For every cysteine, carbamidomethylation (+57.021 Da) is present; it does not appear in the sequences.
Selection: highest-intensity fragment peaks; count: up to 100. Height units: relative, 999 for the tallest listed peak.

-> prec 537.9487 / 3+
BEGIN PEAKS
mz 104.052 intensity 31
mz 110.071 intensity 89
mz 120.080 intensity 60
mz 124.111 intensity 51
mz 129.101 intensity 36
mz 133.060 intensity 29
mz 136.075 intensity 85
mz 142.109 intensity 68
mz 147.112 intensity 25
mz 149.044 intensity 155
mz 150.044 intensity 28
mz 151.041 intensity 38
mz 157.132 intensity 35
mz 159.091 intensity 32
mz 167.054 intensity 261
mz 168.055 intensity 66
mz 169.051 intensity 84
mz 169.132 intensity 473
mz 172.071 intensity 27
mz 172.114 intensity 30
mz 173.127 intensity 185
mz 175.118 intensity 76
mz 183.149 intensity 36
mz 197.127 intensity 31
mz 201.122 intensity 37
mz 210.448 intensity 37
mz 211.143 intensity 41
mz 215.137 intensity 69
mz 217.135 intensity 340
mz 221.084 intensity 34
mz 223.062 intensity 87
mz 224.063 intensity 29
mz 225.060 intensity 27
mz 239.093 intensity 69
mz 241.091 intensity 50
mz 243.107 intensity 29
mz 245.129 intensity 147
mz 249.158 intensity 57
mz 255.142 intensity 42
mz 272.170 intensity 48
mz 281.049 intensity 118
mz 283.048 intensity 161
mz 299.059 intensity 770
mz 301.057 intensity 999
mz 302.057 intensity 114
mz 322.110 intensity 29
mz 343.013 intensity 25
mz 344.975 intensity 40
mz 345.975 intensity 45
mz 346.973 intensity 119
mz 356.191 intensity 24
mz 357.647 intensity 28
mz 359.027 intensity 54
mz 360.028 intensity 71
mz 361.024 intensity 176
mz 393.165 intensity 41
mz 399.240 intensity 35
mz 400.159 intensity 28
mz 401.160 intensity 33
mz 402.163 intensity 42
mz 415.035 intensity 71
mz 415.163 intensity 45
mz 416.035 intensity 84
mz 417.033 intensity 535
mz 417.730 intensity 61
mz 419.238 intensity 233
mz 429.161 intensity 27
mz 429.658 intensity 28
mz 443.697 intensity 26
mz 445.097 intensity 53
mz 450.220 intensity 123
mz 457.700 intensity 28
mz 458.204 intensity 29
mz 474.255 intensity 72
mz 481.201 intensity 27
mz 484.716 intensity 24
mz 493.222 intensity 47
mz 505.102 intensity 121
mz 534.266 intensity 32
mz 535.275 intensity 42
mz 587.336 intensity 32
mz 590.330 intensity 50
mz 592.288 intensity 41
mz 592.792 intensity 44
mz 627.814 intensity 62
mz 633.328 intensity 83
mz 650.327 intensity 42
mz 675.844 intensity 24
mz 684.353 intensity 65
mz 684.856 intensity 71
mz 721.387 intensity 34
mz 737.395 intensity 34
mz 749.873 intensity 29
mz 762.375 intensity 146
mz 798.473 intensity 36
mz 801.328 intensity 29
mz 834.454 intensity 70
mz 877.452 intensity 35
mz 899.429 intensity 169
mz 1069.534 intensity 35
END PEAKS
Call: LMLANGLHEVDFPR
Match confidence: 0.99
Molecular formula: C72H114N20O20S
Precursor mass error: +0.2 ppm
Precursor neutral mass: 1610.824 Da
Stretches of unproven order: G6-L7
Interpreted peaks: [(104.052, "imm(M)"), (110.071, "imm(H)"), (120.080, "imm(F)"), (175.118, "y1"), (217.135, "a2"), (243.107, "ANG internal"), (245.129, "b2"), (255.142, "y2-NH3"), (272.170, "y2"), (356.191, "LANG internal"), (419.238, "y3"), (450.220, "y7^2+"), (481.201, "HEVD internal"), (534.266, "y4"), (535.275, "y9^2+"), (592.288, "y10^2+"), (592.792, "y10^2+ iso1"), (627.814, "y11^2+"), (633.328, "y5"), (675.844, "y12-NH3^2+"), (684.353, "y12^2+"), (684.856, "y12^2+ iso1"), (749.873, "y13^2+"), (762.375, "y6"), (899.429, "y7"), (1069.534, "y9")]

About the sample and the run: Cleavage enzyme: trypsin. Instrument for these spectra: Q Exactive HF-X.